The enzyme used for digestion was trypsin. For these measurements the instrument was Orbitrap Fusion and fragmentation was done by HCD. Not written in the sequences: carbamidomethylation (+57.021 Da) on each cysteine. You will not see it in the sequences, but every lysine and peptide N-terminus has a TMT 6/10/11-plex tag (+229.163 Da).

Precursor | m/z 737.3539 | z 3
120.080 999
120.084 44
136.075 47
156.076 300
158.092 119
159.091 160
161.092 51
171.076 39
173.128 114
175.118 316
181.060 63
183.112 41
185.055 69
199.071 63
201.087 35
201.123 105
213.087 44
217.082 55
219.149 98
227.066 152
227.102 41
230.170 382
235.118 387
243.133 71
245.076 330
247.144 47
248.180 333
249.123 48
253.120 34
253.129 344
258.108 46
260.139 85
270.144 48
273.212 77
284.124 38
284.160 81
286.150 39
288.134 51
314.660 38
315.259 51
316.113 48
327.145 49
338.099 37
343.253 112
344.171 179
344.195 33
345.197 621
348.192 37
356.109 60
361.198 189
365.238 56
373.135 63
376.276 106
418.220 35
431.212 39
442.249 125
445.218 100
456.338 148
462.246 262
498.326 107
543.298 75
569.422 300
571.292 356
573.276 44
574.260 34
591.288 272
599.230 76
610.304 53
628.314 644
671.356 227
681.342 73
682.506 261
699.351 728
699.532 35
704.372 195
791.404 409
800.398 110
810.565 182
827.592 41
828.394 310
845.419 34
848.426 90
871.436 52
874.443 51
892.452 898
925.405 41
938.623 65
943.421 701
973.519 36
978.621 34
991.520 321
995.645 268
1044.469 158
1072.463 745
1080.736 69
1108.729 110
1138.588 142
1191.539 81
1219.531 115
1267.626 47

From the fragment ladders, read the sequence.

The precursor's neutral mass is 2209.040 Da, given m/z 737.3539 and charge 3+.

Here is the y series, read from the C-terminus and starting from water plus a proton (19.018):
y1 175.118: +156.100 = R
y2 361.198: +186.080 = W
y3 462.246: +101.048 = T
y4 591.288: +129.042 = E
y5 704.372: +113.084 = L/I
y6 791.404: +87.032 = S
y7 892.452: +101.048 = T
y8 991.520: +99.068 = V
y9 1138.588: +147.068 = F
y10 1267.626: +129.038 = E
Delta (MH+ - last y): 942.42 = a gap, not read here

b ladder (N-terminus first), start = proton (1.007):
b1 345.197: +344.190 = D with the terminal +229.16
b2 442.249: +97.052 = P
b3 571.292: +129.043 = E
b4 628.314: +57.022 = G
b5 699.351: +71.037 = A
b6 828.394: +129.043 = E
b7 943.421: +115.027 = D
b8 1072.463: +129.042 = E
b9 1219.531: +147.068 = F

The peptide DPEGAEDEFVTSIETWR is the match, with a theoretical mass of 2209.038 Da. Note that the steps do not separate L from I.

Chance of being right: 99%
Assignments: {"120.080": "imm. F", "158.092": "y1-NH3", "159.091": "imm. W", "173.128": "int. VT-CO", "175.118": "y1", "183.112": "int. VT-H2O", "201.087": "int. AE", "201.123": "int. VT", "217.082": "int. ED-CO", "219.149": "int. FV-CO", "227.066": "int. ED-H2O", "227.102": "int. PE", "230.170": "intact tag", "243.133": "int. IE", "245.076": "int. ED", "247.144": "int. FV", "258.108": "int. EGA", "260.139": "int. TW-CO", "284.124": "int. PEG", "288.134": "int. TW", "316.113": "int. AED", "344.171": "y2-NH3", "345.197": "b1", "348.192": "int. FVT", "361.198": "y2", "373.135": "int. GAED", "431.212": "int. TSIE", "442.249": "b2", "445.218": "y3-NH3", "462.246": "y3", "543.298": "a3", "571.292": "b3", "573.276": "y4-H2O", "574.260": "y4-NH3", "591.288": "y4", "599.230": "int. PEGAED", "610.304": "b4-H2O", "628.314": "b4", "671.356": "a5", "681.342": "b5-H2O", "699.351": "b5", "704.372": "y5", "791.404": "y6", "800.398": "a6", "828.394": "b6", "874.443": "y7-H2O", "892.452": "y7", "925.405": "b7-H2O", "943.421": "b7", "991.520": "y8", "1044.469": "a8", "1072.463": "b8", "1138.588": "y9", "1191.539": "a9", "1219.531": "b9", "1267.626": "y10"}